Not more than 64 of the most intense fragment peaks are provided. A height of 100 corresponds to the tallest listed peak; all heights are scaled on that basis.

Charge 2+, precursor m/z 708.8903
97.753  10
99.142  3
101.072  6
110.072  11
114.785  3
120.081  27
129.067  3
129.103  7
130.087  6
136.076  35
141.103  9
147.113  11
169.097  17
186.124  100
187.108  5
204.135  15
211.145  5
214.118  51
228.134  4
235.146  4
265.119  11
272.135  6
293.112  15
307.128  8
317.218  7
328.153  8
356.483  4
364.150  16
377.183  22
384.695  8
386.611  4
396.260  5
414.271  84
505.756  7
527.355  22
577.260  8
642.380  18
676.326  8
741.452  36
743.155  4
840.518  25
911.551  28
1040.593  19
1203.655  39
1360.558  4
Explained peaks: 147.113 = y1 | 204.135 = y2 | 317.218 = y3 | 414.271 = y4 | 527.355 = y5 | 642.380 = y6 | 741.452 = y7 | 840.518 = y8 | 911.551 = y9 | 1040.593 = y10 | 1203.655 = y11 | 214.118 = b2 | 377.183 = b3 | 577.260 = b5 | 676.326 = b6 | 129.103 = y1-18 | 130.087 = y1-17 | 187.108 = y2-17 | 396.260 = y4-18 | 186.124 = a2 | 211.145 = internal LP | 265.119 = internal YE-28 | 293.112 = internal YE | 364.150 = internal YEA | 136.076 = Y immonium
Peptide call: NVYEAVVDLPIGK
Posterior probability: 99%
Mods: none
Precursor error: +0.0 ppm
Explained intensity: 80%
Bonds covered: 11 of 12
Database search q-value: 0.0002
Protein's organism: Flavobacterium johnsoniae
Neutral mass: 1415.766 Da
Residues the ladder does not order: N1-V2

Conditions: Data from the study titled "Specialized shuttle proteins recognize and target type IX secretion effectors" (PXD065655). The sample was sourced from Flavobacterium johnsoniae. The sample: strain: CJ1827 (streptomycin-resistant derivative of ATCC 17061); material: cell lysate; medium: Casitone Yeast Extract (CYE); extract: anti-GFP co-immunoprecipitation after DSSO cross-linking. Protease: trypsin. Measurements were performed with Q Exactive Plus as the instrument. Note that fragments of known charge are reported as if singly charged.